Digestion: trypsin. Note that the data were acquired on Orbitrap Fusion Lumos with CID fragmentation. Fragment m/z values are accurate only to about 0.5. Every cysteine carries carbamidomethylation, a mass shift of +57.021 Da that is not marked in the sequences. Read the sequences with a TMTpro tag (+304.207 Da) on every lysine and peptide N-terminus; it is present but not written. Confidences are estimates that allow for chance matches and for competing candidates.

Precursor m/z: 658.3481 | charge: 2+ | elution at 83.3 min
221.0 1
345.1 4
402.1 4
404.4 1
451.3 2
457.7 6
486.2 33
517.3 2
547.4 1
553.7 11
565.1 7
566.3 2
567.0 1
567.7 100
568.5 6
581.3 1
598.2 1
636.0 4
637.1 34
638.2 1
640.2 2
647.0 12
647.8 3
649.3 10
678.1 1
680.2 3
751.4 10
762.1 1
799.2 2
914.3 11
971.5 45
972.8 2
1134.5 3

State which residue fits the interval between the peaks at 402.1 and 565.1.
Gap of 163.0 observed, consistent with residue mass 163.1 for tyrosine (Y).

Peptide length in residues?
The peptide has 8 residues.

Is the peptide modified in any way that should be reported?
No.

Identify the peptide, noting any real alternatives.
{"VLYAYGYY": 0.99}

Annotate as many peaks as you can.
ion	m/z
y2	345.1
y3	402.1
b2	517.3
y4	565.1
y4 isotope	566.3
precursor-H2O++	649.3
b4	751.4
b5	914.3
b6	971.5
b7	1134.5

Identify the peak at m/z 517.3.
m/z: 517.3 | Ion: b2 | Description: the first 2 residues (VL), charge 1+

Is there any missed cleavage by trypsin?
Missed sites: 0.